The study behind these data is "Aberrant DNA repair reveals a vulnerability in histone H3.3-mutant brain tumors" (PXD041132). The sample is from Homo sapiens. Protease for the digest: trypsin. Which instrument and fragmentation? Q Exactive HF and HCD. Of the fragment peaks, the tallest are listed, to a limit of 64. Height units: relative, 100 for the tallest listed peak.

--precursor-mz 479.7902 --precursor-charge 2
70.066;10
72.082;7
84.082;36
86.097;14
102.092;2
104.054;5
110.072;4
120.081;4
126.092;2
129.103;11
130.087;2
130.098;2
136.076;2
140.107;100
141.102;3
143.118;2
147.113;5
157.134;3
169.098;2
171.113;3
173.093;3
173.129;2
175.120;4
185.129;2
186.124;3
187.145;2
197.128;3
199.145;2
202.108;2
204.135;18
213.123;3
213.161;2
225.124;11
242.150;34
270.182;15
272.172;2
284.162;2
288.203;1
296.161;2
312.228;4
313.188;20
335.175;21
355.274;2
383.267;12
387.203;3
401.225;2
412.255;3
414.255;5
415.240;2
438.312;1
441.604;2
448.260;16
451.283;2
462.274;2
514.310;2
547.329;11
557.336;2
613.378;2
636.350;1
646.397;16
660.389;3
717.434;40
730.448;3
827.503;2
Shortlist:
#1 GK[Propionyl]AVVLMGK - 90%
PTMs: propionylation on K2 | Chemical formula: C43H79N11O11S | Calculated monoisotopic mass: 957.5681 Da | Precursor mass error: -2.4 ppm | Matched intensity: 63% | Organism: Homo sapiens | Precursor neutral mass: 957.566 Da | Residues the ladder does not order: none
Ion assignments:
- 717.434: y7
- 84.082: K-NH3 immonium
- 242.150: b2
- 335.175: y3
- 313.188: b3
- 204.135: y2
- 448.260: y4
- 646.397: y6
- 270.182: internal AVV
- 86.097: L/I immonium
- 383.267: internal AVVL
- 129.103: y1-H2O
- 225.124: b2-NH3
- 547.329: y5
- 72.082: V immonium
- 104.054: M immonium
- 147.113: y1
- 312.228: internal VVL
- 186.124: y2-H2O
- 171.113: internal AV
- 412.255: b4
- 451.283: y8^2
- 296.161: b3-NH3
- 199.145: internal VV
- 130.087: y1-NH3
- 401.225: internal VLMG
- 213.161: internal VL
- 143.118: internal AV-CO